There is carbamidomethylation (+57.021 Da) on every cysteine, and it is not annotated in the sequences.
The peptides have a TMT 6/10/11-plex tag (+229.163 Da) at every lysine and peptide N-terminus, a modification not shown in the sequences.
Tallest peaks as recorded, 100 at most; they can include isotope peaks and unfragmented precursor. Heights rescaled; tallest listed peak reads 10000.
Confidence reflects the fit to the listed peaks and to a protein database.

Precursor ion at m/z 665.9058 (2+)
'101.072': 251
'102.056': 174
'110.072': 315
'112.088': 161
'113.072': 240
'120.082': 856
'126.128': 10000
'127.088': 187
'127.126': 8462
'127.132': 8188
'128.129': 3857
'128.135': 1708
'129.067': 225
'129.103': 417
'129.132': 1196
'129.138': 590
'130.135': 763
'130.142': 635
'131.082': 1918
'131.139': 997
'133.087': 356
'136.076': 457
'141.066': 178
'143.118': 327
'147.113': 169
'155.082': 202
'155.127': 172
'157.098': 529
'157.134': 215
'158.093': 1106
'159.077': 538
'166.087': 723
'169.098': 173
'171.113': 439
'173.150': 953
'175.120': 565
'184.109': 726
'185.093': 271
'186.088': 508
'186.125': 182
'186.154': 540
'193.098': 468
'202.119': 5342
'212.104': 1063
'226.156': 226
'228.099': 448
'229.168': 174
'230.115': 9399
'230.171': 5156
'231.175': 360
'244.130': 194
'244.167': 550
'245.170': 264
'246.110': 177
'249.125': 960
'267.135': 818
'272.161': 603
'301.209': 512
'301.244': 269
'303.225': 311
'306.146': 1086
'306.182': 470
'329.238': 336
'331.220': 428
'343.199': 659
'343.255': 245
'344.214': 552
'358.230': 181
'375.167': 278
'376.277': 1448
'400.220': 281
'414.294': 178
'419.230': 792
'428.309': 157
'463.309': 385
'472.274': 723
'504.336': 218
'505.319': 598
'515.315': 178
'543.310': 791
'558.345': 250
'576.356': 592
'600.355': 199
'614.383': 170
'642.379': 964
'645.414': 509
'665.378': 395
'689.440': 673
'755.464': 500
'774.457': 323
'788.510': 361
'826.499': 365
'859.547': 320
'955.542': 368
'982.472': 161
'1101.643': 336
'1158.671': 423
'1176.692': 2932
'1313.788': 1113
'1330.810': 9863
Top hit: NQAVLAEK (0.90)
Calculated monoisotopic mass: 1329.8022 Da
Precursor error: -3.9 ppm
Cleavages seen: 7 of 7
Protein: Pilus assembly protein FimV (fimV, Q0K8H2)
Organism: Cupriavidus necator
Specificity: one end was not made by the enzyme
Order taken from the database: none
Fragment ions: 101.072 = immonium Q, 102.056 = immonium E, 126.128 = reporter ion, 127.126 = reporter ion, 127.132 = reporter ion, 128.129 = reporter ion, 128.135 = reporter ion, 129.132 = reporter ion, 129.138 = reporter ion, 130.135 = reporter ion, 130.142 = reporter ion, 131.139 = reporter ion, 230.171 = tag ion, 231.175 = tag ion 13C, 344.214 = b1, 376.277 = y1, 472.274 = b2, 505.319 = y2, 515.315 = a3, 543.310 = b3, 558.345 = y3-H2O, 576.356 = y3, 614.383 = a4, 642.379 = b4, 689.440 = y4, 755.464 = b5, 788.510 = y5, 826.499 = b6, 859.547 = y6, 955.542 = b7, 1330.810 = p

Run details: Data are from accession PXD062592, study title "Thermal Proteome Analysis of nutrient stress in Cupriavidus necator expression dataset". The sample was obtained from Cupriavidus necator H16. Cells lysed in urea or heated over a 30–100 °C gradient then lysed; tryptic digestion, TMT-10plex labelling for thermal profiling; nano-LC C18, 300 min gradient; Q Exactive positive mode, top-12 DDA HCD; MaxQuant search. Recorded for this sample: strain: H16; material: cells. enzyme=trypsin. Spectrometer: Q Exactive. Multiply charged fragments may be listed at their singly charged m/z, since the data were charge-deconvoluted.